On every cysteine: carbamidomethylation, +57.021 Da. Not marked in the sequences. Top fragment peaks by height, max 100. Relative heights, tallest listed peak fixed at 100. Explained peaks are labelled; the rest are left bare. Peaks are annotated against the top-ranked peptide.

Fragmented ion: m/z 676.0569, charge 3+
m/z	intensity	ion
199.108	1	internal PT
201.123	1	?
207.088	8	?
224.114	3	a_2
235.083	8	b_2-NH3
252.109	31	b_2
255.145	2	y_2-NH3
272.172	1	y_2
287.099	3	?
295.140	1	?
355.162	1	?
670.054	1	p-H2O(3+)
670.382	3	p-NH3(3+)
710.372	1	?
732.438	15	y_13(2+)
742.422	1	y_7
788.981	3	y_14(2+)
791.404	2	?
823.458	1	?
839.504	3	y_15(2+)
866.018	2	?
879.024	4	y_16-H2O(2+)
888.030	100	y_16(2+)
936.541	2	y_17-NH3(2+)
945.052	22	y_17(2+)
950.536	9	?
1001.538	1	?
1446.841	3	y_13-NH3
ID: HNPTIPILLREAQGTIPR
Conf.: 90%
PTMs: none
Elemental formula: C90H152N28O25
Monoisotopic mass: 2025.1483 Da
Cleavages seen: 7 of 17
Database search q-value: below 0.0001
Protein: NADH dehydrogenase-like protein (CTHT_0014320, G0S1P3)
Residues: 42-59
Organism: Chaetomium thermophilum
Residues whose order the peaks leave open: P6-E11, A12-I16, P17-R18

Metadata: The sample analysed here came from Thermochaetoides thermophila. Sample details: material: purified mitochondrial complex I. Cleavage enzyme: trypsin. The peptide ions were fragmented by HCD; the mass spectrometer was Orbitrap Fusion Lumos.